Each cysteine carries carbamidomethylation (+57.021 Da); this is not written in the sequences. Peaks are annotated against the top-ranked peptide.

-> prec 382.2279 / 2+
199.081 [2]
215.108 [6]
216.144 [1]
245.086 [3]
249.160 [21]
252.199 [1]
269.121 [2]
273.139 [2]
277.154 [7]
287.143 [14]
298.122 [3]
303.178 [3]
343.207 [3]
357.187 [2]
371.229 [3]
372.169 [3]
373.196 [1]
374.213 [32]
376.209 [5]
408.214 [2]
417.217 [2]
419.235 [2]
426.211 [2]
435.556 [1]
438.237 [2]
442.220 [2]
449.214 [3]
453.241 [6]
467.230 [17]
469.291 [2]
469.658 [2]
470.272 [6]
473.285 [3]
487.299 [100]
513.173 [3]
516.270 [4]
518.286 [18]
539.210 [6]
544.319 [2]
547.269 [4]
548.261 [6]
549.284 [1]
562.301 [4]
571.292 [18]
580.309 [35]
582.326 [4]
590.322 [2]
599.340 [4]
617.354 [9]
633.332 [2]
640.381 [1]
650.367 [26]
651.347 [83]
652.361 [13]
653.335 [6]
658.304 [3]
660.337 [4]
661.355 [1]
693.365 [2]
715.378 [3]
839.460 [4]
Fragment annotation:
303.178  y3
374.213  y4
487.299  y5
650.367  y6
277.154  b2
357.187  y4-17
470.272  y5-17
633.332  y6-17
249.160  a2
Sequence: LYLAAGR
Assignment confidence: 0.99
Lower-ranked matches: nothing close
Molecular formula: C35H58N10O9; Monoisotopic mass: 762.4388 Da; Precursor mass error: +3.2 ppm; Backbone bonds with an ion: 4 of 6; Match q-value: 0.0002; From protein: Signal peptidase I (SAMN05444388_103189, A0A1M5KRY5); Location: 24-30; Organism: Flavobacterium johnsoniae; Neutral mass: 762.441 Da

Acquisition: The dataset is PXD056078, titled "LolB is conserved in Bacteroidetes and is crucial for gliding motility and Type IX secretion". Source species: Flavobacterium johnsoniae. Proteins were subjected to digestion with trypsin. Tandem mass spectra were obtained on timsTOF Pro.